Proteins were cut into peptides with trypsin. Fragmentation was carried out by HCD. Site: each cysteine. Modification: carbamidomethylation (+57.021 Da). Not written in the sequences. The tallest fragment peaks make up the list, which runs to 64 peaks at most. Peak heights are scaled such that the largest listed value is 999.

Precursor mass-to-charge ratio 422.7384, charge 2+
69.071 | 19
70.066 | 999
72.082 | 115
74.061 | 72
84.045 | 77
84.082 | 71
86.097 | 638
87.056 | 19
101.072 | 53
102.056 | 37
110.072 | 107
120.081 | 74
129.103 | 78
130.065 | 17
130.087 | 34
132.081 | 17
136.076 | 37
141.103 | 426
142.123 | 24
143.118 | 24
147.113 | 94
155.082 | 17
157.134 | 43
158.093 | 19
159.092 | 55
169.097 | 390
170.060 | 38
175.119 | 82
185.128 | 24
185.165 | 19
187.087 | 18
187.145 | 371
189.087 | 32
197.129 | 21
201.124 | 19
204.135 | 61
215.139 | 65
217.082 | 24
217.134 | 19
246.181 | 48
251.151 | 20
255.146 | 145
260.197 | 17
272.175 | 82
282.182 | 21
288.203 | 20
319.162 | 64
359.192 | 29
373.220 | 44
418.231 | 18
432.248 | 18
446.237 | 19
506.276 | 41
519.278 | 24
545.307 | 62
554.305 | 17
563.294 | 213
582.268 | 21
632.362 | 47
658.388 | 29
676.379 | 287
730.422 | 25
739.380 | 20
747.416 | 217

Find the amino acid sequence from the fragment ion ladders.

The precursor m/z of 422.7384 at charge 2+ translates to a neutral mass of 843.462 Da.

In the y series, reading runs from the C-terminus and begins at water plus a proton (19.018):
y1 175.119: +156.101 = R
y2 272.175: +97.056 = P
y4 506.276: +234.101 = a gap that may be A + Y, or F + S, or H + P (this step gives no order)
y5 563.294: +57.018 = G
y6 676.379: +113.085 = L/I
y7 747.416: +71.037 = A
Mass difference, last y ion to MH+: 97.05 = P

b ladder, read from the N-terminal end, beginning with a proton (1.007):
b2 169.097: +168.090 = a gap that may be A + P (this step gives no order)
b3 282.182: +113.085 = L/I

From these steps alone: PALG(234.101 Da)PR. L is written for L/I.

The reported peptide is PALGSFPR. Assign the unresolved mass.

SF accounts for the 234.101 gap (calc. 234.100).
The peptide's calculated mass is 843.460 Da.

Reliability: 99%
Assignments:
imm. P 70.066
imm. L/I 86.097
imm. F 120.081
a2 141.103
internal-AL-CO 157.134
y1-NH3 158.093
b2 169.097
y1 175.119
internal-AL 185.128
y2-NH3 255.146
y2 272.175
b3 282.182
y4 506.276
y5 563.294
y6 676.379
y7 747.416